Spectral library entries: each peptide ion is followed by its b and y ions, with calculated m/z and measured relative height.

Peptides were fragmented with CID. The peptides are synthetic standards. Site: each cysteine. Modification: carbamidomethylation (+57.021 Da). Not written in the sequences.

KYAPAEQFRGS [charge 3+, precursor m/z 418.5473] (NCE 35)
163.07 / 30 = y2
230.63 / 160 = b4^2
233.62 / 50 = y4^2
266.15 / 170 = b5^2
292.17 / 50 = b2
297.65 / 620 = y5^2
319.17 / 160 = y3
330.67 / 820 = b6^2
362.17 / 160 = y6^2
363.20 / 450 = b3
394.70 / 370 = b7^2
397.69 / 50 = y7^2
446.22 / 170 = y8^2
460.26 / 170 = b4
466.24 / 1000 = y4
468.23 / 190 = b8^2
481.74 / 40 = y9^2
531.29 / 710 = b5
546.29 / 170 = b9^2
563.27 / 50 = y10^2
574.80 / 170 = b10^2
594.30 / 690 = y5
660.34 / 400 = b6
723.34 / 30 = y6
788.39 / 40 = b7

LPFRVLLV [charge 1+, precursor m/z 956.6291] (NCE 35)
358.21 / 20 = b3
443.32 / 20 = y4
514.31 / 390 = b4
599.42 / 250 = y5
613.38 / 70 = b5
726.47 / 240 = b6
746.49 / 200 = y6
839.55 / 1000 = b7
843.55 / 50 = y7

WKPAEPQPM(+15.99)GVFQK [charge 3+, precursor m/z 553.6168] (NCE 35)
306.66 / 20 = b5^2
315.18 / 150 = b2
355.19 / 60 = b6^2
411.71 / 880 = y7^2
412.23 / 530 = b3
419.22 / 630 = b7^2
422.24 / 60 = y3
467.74 / 30 = b8^2
475.74 / 10 = y8^2
483.27 / 20 = b4
521.31 / 20 = y4
524.27 / 650 = y9^2
541.26 / 80 = b9^2
578.33 / 80 = y5
612.31 / 280 = b5
619.31 / 20 = b11^2
672.83 / 790 = y12^2
692.84 / 120 = b12^2
709.37 / 120 = b6
725.37 / 40 = y6
736.88 / 20 = y13^2
756.87 / 50 = b13^2
822.42 / 1000 = y7
837.43 / 400 = b7
1047.53 / 20 = y9

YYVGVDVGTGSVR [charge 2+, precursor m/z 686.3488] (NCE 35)
274.19 / 20 = y2
327.13 / 420 = b2
361.22 / 40 = y3
418.24 / 120 = y4
426.20 / 150 = b3
483.22 / 140 = b4
519.29 / 130 = y5
523.29 / 510 = y11^2
576.31 / 670 = y6
582.29 / 380 = b5
604.82 / 60 = y12^2
675.38 / 200 = y7
697.32 / 80 = b6
790.41 / 1000 = y8
796.39 / 240 = b7
853.41 / 60 = b8
889.47 / 170 = y9
946.50 / 890 = y10
954.46 / 60 = b9
1011.48 / 20 = b10
1045.56 / 600 = y11
1098.51 / 10 = b11
1197.58 / 10 = b12

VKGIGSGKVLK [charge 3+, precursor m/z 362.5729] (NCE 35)
143.10 / 30 = b3^2
147.11 / 20 = y1
228.17 / 60 = b2
260.20 / 10 = y2
285.19 / 80 = b3
316.21 / 30 = y6^2
344.72 / 180 = y7^2
401.26 / 20 = y8^2
413.76 / 20 = b9^2
429.77 / 1000 = y9^2
470.30 / 80 = b10^2
487.36 / 20 = y4
493.82 / 360 = y10^2
542.33 / 10 = b6
544.38 / 20 = y5
599.35 / 10 = b7
688.44 / 70 = y7